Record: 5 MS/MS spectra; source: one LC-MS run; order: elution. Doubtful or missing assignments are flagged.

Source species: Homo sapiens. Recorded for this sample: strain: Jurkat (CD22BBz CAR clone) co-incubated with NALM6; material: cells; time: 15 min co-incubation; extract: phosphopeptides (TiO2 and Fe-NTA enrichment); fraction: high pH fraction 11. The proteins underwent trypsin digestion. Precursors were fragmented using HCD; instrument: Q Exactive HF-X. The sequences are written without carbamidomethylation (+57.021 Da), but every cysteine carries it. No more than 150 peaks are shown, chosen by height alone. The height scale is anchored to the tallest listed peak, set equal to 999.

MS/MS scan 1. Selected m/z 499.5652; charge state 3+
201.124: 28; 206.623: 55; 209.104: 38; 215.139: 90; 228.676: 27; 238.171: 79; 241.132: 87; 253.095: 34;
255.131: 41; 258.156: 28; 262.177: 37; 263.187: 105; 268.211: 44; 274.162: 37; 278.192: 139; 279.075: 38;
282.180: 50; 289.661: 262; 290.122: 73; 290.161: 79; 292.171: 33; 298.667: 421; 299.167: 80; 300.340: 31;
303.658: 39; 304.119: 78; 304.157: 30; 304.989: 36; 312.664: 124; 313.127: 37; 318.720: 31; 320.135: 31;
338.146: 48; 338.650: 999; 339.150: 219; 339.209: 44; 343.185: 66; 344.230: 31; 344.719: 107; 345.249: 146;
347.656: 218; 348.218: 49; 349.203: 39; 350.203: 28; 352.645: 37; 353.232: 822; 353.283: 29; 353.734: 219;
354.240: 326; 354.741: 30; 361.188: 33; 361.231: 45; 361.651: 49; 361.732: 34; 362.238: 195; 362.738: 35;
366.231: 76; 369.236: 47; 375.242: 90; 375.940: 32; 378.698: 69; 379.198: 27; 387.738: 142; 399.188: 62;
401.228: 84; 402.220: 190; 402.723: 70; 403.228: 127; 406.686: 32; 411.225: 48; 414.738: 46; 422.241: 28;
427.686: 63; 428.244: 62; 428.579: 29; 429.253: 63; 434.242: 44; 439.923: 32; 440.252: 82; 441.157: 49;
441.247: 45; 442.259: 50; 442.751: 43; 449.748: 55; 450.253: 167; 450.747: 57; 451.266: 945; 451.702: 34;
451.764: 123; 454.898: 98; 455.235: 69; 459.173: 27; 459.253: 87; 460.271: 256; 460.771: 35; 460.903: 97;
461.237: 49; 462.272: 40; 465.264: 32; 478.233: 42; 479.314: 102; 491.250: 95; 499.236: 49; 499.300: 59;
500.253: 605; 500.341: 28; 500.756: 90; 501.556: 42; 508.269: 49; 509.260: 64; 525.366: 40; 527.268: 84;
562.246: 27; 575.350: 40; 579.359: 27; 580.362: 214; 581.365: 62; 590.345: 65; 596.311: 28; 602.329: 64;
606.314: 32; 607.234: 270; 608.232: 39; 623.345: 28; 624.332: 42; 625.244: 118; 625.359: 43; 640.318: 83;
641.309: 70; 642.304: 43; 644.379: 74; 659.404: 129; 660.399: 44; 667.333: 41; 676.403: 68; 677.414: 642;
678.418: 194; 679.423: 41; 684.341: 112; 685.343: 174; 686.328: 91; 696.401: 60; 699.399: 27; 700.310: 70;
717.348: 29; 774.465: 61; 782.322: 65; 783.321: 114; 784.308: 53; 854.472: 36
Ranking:
1) ER[+6.0201]S[+79.9663]PS[+79.9663]PPTIQSK[+4.0251]	99%
PTMs: a heavy SILAC label on R2, phosphorylation on S3, phosphorylation on S5 and a SILAC label on K12 | Precursor error: +1.3 ppm | Protein match: Genetic suppressor element 1 (GSE1, Q14687) | Organism: Homo sapiens | Order not fixed by the main ion series: E1-R2, P4-S5, S11-K12
Annotation:
* 238.171 = y2
* 274.162 = b2-18
* 292.171 = b2
* 313.127 = b5-98^2+
* 339.209 = y6^2+
* 348.218 = y3-18
* 349.203 = y3-17
* 361.651 = b6-98^2+
* 366.231 = y3
* 387.738 = y7^2+
* 441.157 = b3-18
* 459.173 = b3
* 479.314 = y4
* 580.362 = y5
* 581.365 = y5 13C
* 625.244 = b5-98
* 659.404 = y6-18
* 677.414 = y6
* 678.418 = y6 13C
* 679.423 = y6 13C2
* 774.465 = y7

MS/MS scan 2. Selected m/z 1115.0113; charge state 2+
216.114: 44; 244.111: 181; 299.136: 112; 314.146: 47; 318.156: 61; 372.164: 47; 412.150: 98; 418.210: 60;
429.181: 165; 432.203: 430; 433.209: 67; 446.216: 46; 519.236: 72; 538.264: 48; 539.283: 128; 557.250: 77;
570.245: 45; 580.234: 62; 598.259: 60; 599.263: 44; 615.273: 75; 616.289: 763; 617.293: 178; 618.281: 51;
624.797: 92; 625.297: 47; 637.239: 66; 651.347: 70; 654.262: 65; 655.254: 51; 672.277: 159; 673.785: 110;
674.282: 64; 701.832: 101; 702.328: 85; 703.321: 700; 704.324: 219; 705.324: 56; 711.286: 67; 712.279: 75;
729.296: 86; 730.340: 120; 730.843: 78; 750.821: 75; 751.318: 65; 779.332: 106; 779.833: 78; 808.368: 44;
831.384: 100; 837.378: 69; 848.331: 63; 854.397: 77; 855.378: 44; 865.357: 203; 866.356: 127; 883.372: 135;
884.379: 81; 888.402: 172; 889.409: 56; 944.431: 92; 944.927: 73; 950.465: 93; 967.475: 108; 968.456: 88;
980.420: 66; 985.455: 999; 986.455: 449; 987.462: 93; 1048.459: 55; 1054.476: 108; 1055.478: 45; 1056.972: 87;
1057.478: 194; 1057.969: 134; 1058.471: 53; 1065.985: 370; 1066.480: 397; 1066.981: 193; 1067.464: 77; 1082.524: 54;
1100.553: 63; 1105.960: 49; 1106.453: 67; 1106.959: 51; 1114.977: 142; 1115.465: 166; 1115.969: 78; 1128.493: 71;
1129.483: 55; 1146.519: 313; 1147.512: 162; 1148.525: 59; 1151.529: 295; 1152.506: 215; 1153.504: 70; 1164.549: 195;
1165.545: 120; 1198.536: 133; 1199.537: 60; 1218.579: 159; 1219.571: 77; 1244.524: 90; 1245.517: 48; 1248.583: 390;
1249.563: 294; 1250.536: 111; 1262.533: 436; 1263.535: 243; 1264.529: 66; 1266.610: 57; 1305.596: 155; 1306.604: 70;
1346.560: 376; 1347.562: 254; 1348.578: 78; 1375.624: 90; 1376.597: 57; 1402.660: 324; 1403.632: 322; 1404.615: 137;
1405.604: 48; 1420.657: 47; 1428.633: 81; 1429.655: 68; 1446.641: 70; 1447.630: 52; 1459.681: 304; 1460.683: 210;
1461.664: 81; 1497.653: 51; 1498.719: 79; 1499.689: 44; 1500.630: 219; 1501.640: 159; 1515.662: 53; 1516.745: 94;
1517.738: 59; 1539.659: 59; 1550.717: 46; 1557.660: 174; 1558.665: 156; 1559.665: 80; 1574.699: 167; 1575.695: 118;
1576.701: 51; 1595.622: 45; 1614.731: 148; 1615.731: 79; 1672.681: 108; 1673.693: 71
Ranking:
1) AASSPSNPAALPVASDSS[+79.9663]PM[+15.9949]GSK[+4.0251]	55%
2) AASSPSNPAALPVASDS[+79.9663]SPM[+15.9949]GSK[+4.0251]	15%
3) AASSPSNPAALPVAS[+79.9663]DSSPM[+15.9949]GSK[+4.0251]	10%
4) other	20%
The doubt is over which residue is modified.
Protein match: Retinoic acid-induced protein 1 (RAI1, Q7Z5J4) | Organism: Homo sapiens
Annotation, assuming the first:
* 299.136 = b4-18
* 539.283 = y5
* 615.273 = b7
* 750.821 = y15-17^2+
* 751.318 = y15-17^2+ 13C
* 837.378 = b10-17
* 854.397 = b10
* 950.465 = b11-17
* 967.475 = b11
* 1164.549 = y12-98
* 1165.545 = y12-98 13C
* 1244.524 = y12-18
* 1245.517 = y12-18 13C
* 1262.533 = y12
* 1263.535 = y12 13C
* 1264.529 = y12 13C2
* 1375.624 = y13
* 1428.633 = y14-18
* 1446.641 = y14
* 1499.689 = y15-18
* 1500.630 = y15-17
* 1501.640 = y15-17 13C
* 1516.745 = y16-98
* 1517.738 = y16-98 13C
* 1614.731 = y16
* 1615.731 = y16 13C

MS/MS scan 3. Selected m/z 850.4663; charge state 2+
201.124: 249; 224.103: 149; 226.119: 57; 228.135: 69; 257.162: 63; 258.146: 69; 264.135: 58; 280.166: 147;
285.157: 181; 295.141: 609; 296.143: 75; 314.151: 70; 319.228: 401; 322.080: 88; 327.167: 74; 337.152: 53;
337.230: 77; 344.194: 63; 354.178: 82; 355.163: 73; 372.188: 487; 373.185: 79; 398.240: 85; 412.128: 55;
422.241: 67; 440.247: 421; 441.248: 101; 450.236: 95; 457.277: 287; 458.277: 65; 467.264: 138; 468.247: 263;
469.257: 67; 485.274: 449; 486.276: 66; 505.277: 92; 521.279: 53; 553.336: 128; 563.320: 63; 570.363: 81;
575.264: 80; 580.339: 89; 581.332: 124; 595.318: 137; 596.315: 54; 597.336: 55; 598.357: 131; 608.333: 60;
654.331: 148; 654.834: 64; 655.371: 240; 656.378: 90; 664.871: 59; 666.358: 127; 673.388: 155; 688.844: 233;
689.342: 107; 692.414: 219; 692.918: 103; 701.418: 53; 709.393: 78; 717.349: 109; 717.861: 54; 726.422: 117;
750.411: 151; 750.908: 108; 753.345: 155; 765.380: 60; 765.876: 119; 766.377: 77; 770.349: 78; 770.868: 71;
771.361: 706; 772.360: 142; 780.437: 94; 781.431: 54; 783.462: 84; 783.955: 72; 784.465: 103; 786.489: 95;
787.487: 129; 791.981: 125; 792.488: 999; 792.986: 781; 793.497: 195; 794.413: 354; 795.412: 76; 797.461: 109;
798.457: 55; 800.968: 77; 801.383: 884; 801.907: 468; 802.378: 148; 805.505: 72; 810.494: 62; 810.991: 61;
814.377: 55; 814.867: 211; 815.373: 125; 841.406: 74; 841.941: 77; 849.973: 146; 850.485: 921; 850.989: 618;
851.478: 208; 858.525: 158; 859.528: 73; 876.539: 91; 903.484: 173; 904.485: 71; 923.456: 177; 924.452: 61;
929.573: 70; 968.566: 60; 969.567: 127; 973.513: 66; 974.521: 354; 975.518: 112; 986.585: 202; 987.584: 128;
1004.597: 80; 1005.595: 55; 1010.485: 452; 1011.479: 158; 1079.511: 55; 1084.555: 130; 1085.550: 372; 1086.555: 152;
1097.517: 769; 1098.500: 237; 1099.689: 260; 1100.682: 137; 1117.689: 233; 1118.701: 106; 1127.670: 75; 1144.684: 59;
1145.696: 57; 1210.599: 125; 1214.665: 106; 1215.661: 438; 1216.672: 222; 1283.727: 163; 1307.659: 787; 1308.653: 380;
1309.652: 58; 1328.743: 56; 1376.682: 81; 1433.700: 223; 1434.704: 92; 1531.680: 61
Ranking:
1) SLGNILQAK[+4.0251]PTSS[+79.9663]PAK[+4.0251]	80%
2) SLGNILQAK[+4.0251]PTS[+79.9663]SPAK[+4.0251]	15%
The doubt is over which residue is modified.
Protein match: Treacle protein (TCOF1, Q13428) | Organism: Homo sapiens
Annotation, assuming the first:
* 201.124 = b2
* 258.146 = b3
* 285.157 = internal LGN
* 319.228 = y3
* 344.194 = a4
* 354.178 = b4-18
* 355.163 = b4-17
* 372.188 = b4
* 398.240 = internal LGNI
* 457.277 = a5
* 458.277 = a5 13C
* 467.264 = b5-18
* 468.247 = b5-17
* 485.274 = b5
* 486.276 = b5 13C
* 570.363 = a6
* 581.332 = b6-17
* 598.357 = b6
* 608.333 = y11^2+
* 664.871 = y12^2+
* 673.388 = y7-98
* 701.418 = y14-98^2+
* 709.393 = b7-17
* 726.422 = b7
* 750.411 = y14^2+
* 750.908 = y14^2+ 13C
* 753.345 = y7-18
* 771.361 = y7
* 772.360 = y7 13C
* 797.461 = b8
* 805.505 = y8-98
* 876.539 = y9-98
* 903.484 = y8
* 904.485 = y8 13C
* 929.573 = b9
* 974.521 = y9
* 975.518 = y9 13C
* 1004.597 = y10-98
* 1005.595 = y10-98 13C
* 1084.555 = y10-18
* 1085.550 = y10-17
* 1086.555 = y10-17 13C
* 1117.689 = y11-98
* 1118.701 = y11-98 13C
* 1127.670 = b11
* 1215.661 = y11
* 1216.672 = y11 13C
* 1283.727 = b13-98
* 1328.743 = y12

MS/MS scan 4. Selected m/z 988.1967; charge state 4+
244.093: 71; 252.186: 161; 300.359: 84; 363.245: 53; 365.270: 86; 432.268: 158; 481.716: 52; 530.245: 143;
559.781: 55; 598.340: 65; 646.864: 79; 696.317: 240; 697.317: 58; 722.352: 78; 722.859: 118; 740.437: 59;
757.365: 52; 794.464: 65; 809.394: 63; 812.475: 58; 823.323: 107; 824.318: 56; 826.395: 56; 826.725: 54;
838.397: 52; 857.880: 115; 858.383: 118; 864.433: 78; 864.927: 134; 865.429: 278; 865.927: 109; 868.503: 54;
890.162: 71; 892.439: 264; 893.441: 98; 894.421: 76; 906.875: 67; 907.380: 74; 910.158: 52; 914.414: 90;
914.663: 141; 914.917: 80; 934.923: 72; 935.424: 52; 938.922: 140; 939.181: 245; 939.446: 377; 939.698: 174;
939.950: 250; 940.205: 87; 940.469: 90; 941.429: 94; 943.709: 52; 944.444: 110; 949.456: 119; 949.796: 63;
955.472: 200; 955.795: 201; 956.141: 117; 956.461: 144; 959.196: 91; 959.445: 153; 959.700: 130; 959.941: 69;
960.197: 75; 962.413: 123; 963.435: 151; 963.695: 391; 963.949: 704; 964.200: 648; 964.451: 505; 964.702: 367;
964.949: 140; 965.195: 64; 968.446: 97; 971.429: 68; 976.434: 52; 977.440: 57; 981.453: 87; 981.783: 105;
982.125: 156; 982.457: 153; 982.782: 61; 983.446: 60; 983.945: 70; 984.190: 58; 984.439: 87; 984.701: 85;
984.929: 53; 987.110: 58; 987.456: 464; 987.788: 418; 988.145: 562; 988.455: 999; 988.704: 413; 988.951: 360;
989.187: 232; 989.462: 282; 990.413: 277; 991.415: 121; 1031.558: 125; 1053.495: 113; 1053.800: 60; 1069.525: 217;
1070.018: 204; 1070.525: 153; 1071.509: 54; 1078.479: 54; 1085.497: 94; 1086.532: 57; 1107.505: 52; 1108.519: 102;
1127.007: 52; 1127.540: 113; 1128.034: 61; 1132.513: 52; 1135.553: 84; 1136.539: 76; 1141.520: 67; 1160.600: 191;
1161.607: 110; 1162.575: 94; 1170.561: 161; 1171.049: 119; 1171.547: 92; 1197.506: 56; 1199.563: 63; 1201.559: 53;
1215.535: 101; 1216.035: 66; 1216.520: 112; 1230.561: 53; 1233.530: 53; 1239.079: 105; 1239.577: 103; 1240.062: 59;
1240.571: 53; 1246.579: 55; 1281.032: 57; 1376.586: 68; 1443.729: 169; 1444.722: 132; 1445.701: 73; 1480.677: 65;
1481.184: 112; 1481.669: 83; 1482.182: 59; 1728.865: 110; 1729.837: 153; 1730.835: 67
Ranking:
1) VTR[+6.0201]S[+79.9663]PS[+79.9663]PVPQEEHSDPEMTEEEK[+4.0251]EYQMMLLTK[+4.0251]	98%
PTMs: a heavy SILAC label on R3, phosphorylation on S4, phosphorylation on S6, a SILAC label on K23 and a SILAC label on K32 | Precursor error: +3.0 ppm | Protein match: Arginine/serine-rich protein PNISR (PNISR, Q8TF01) | Organism: Homo sapiens | Order not fixed by the main ion series: T2-R3, P5-V8, P9-Q10, S14-D15, P16-E17, M18-E22, M27-L29, T31-K32
Annotation:
* 252.186 = y2
* 363.245 = b3
* 365.270 = y3
* 432.268 = b4-98
* 530.245 = b4
* 646.864 = y10^2+
* 696.317 = b6-98
* 697.317 = b6-98 13C
* 740.437 = y6
* 826.395 = y20^3+
* 826.725 = y20^3+ 13C
* 857.880 = b15-98^2+
* 858.383 = b15-98^2+ 13C
* 868.503 = y7
* 892.439 = b8-98
* 893.441 = b8-98 13C
* 906.875 = b15^2+
* 907.380 = b15^2+ 13C
* 956.461 = y15^2+
* 963.435 = y31^4+
* 963.695 = precursor-98^4+
* 963.949 = precursor-98^4+ 13C
* 964.200 = precursor-98^4+ 13C2
* 964.451 = precursor-98^4+ 13C3
* 990.413 = b8
* 991.415 = b8 13C
* 1031.558 = y8
* 1069.525 = y17^2+
* 1070.018 = y17^2+ 13C
* 1070.525 = y17^2+ 13C2
* 1160.600 = y9
* 1161.607 = y9 13C
* 1170.561 = y19^2+
* 1197.506 = b10-18
* 1215.535 = b10
* 1230.561 = y20-17^2+
* 1233.530 = b30^3+
* 1239.079 = y20^2+
* 1239.577 = y20^2+ 13C
* 1246.579 = b11-98
* 1480.677 = y24^2+
* 1481.184 = y24^2+ 13C

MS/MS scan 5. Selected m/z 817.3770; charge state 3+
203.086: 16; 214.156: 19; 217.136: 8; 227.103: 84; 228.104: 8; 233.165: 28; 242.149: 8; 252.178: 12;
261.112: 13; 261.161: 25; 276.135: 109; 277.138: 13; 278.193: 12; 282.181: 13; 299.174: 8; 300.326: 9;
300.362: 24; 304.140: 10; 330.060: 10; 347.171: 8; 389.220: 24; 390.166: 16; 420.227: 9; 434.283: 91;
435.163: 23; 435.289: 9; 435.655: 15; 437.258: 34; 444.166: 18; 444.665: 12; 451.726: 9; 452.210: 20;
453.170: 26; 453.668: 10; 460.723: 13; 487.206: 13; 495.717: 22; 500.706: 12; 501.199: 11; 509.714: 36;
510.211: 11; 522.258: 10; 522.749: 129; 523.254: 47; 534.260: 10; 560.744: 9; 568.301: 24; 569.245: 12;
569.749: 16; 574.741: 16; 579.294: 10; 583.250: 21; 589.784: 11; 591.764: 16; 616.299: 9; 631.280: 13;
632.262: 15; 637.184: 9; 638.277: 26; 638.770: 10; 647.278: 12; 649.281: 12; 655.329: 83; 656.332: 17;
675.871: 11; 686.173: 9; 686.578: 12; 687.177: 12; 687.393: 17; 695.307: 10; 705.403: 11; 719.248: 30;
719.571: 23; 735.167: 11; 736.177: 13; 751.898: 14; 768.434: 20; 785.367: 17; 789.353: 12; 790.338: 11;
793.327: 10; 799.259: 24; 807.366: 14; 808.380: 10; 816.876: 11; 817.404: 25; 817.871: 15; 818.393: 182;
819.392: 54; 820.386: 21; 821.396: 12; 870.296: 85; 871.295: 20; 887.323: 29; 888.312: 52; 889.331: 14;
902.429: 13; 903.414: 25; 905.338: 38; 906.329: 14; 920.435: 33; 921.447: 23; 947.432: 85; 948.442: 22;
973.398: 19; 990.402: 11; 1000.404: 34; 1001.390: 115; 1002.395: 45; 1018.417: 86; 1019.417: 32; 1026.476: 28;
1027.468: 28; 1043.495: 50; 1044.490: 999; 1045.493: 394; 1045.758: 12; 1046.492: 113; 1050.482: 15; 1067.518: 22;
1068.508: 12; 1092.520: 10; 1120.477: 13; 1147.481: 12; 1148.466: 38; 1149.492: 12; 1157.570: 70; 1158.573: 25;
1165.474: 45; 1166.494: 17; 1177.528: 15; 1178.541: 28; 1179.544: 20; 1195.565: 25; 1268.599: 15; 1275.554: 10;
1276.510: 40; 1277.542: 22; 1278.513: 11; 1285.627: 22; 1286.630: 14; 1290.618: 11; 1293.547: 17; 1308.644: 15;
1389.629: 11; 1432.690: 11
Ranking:
1) QWHS[+79.9663]QSALFQIPEYSMGQAR[+6.0201]	85%
2) QWHSQS[+79.9663]ALFQIPEYSMGQAR[+6.0201]	10%
The doubt is over which residue is modified.
PTMs: phosphorylation on S4 and a heavy SILAC label on R20 | Precursor error: +4.5 ppm | Protein match: Dynamin-binding protein (DNMBP, Q6XZF7) | Organism: Homo sapiens | Order not fixed by the main ion series: Q1-W2, S4-A7, E13-Y14, G17-Q18, A19-R20
Annotation, assuming the first:
* 214.156 = internal QI-28
* 227.103 = internal PE
* 228.104 = internal PE 13C
* 233.165 = internal LF-28
* 242.149 = internal QI
* 252.178 = y2
* 261.112 = b4-98^2+
* 261.161 = internal LF
* 276.135 = y5-17^2+
* 389.220 = internal LFQ
* 390.166 = internal PEY
* 420.227 = y4-17
* 437.258 = y4
* 444.166 = b7-18^2+
* 444.665 = b7-18^2+ 13C
* 452.210 = b3
* 453.170 = b7^2+
* 453.668 = b7^2+ 13C
* 460.723 = b8-98^2+
* 500.706 = b8-18^2+
* 501.199 = b8-17^2+
* 509.714 = b8^2+
* 522.749 = y9^2+
* 523.254 = y9^2+ 13C
* 534.260 = b9-98^2+
* 568.301 = y5
* 574.741 = b9-17^2+
* 579.294 = y10^2+
* 583.250 = b9^2+
* 638.277 = b10-18^2+
* 638.770 = b10-17^2+
* 647.278 = b10^2+
* 649.281 = b5-98
* 655.329 = y6
* 656.332 = y6 13C
* 695.307 = b11-17^2+
* 807.366 = b7-98
* 887.323 = b7-18
* 888.312 = b7-17
* 905.338 = b7
* 920.435 = b8-98
* 947.432 = y8
* 948.442 = y8 13C
* 1000.404 = b8-18
* 1001.390 = b8-17
* 1002.395 = b8-17 13C
* 1018.417 = b8
* 1019.417 = b8 13C
* 1026.476 = y9-18
* 1044.490 = y9
* 1045.493 = y9 13C
* 1046.492 = y9 13C2
* 1067.518 = b9-98
* 1068.508 = y18^2+
* 1147.481 = b9-18
* 1148.466 = b9-17
* 1157.570 = y10
* 1158.573 = y10 13C
* 1165.474 = b9
* 1195.565 = b10-98
* 1268.599 = y11-17
* 1275.554 = b10-18
* 1276.510 = b10-17
* 1285.627 = y11
* 1286.630 = y11 13C
* 1293.547 = b10
* 1308.644 = b11-98
* 1389.629 = b11-17
* 1432.690 = y12